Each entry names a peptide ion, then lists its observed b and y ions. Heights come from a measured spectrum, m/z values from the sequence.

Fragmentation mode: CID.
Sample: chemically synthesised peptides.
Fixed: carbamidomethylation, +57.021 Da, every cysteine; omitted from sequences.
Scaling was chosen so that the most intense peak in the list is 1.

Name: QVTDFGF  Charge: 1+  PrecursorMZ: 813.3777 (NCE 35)
329.182,0.04 "b3"|370.176,0.18 "y3"
444.209,0.15 "b4"|485.203,0.04 "y4"
586.251,0.51 "y5"|591.277,1.00 "b5"
648.299,0.44 "b6"|685.319,0.06 "y6"

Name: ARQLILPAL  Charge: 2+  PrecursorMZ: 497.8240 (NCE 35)
203.139,0.01 "y2"|300.192,0.77 "y3"
396.758,0.08 "b7 2+"|413.276,0.37 "y4"
432.277,0.24 "b8 2+"|469.288,0.03 "b4"
582.372,0.37 "b5"|695.456,1.00 "b6"
863.546,0.04 "b8"

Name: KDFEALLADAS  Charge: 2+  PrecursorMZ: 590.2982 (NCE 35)
177.087,0.04 "y2"|244.129,0.01 "b2"
292.114,0.07 "y3"|363.151,0.20 "y4"
391.198,0.02 "b3"|409.226,0.04 "b7 2+"
444.745,0.06 "b8 2+"|476.235,0.39 "y5"
502.258,0.29 "b9 2+"|520.240,0.09 "b4"
537.777,1.00 "b10 2+"|660.356,0.06 "y7"
704.361,0.59 "b6"|789.399,0.02 "y8"
817.445,0.72 "b7"|888.483,0.36 "b8"
1003.509,0.28 "b9"|1074.547,0.07 "b10"

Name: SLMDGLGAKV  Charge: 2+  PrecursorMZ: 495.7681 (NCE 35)
201.123,0.26 "b2"|246.181,0.19 "y2"
317.218,0.03 "y3"|332.164,0.06 "b3"
374.240,0.18 "y4"|395.710,0.17 "y8 2+"
437.229,0.23 "b9 2+"|447.191,0.09 "b4"
452.252,0.03 "y9 2+"|487.324,0.09 "y5"
544.345,0.11 "y6"|617.296,0.22 "b6"
659.372,0.26 "y7"|674.318,0.04 "b7"
745.355,0.33 "b8"|790.413,1.00 "y8"
873.450,0.27 "b9"